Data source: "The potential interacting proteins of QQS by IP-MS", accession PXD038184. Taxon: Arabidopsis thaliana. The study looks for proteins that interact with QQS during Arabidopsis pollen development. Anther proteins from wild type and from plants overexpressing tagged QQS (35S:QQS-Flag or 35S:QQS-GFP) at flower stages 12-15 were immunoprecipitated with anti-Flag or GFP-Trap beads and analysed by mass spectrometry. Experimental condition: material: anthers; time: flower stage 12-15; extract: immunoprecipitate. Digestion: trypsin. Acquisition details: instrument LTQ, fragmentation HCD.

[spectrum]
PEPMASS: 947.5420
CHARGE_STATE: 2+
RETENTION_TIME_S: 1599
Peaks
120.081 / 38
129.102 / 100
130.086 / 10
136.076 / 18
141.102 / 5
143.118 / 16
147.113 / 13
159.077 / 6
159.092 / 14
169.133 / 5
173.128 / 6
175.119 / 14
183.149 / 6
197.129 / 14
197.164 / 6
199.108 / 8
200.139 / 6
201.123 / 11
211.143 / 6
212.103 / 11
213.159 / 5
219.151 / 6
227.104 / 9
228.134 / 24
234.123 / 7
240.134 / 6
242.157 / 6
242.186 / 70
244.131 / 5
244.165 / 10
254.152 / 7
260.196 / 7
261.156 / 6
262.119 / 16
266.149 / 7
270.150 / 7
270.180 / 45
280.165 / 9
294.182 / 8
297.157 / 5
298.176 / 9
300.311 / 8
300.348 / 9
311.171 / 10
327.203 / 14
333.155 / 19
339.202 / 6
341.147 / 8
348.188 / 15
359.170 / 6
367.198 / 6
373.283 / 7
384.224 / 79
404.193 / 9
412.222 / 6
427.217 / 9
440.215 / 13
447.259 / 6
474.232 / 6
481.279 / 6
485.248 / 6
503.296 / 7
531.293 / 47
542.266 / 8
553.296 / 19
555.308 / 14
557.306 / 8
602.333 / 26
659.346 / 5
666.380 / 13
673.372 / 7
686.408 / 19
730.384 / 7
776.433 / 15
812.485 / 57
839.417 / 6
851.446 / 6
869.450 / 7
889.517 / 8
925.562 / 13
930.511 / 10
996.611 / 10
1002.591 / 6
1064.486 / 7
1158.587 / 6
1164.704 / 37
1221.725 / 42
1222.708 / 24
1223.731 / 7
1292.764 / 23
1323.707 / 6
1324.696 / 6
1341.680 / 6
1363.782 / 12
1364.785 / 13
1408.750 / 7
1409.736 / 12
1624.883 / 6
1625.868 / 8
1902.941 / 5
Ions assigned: Imm-F 120.081; a1 129.102; y1-NH3 130.086; y1 147.113; int(LP-CO) 183.149; int(PE-CO) 199.108; int(IN-CO) 200.139; int(LP) 211.143; int(VL) 213.159; int(PE) 227.104; int(IN) 228.134; int(NF-CO) 234.123; int(PAA) 240.134; a2 242.186; y2 260.196; int(NF) 262.119; b2 270.180; int(AAGP) 297.157; int(NVL) 327.203; int(NFA) 333.155; int(PEN) 341.147; b3-NH3 367.198; y3 373.283; b3 384.224; int(NFAA) 404.193; int(PENV) 440.215; a4 503.296; b4 531.293; int(PENVL) 553.296; b5 602.333; int(PENVLL) 666.380; b6 673.372; b7 730.384; y7 812.485; y8 925.562; y9 996.611; y11 1164.704; y12 1221.725; y13 1292.764; y14 1363.782; y14 M+1 1364.785; y16 1624.883
Putative peptide: (cam)-VINFAAGPAALPENVLLK, likely
Precursor neutral mass: 1893.069 Da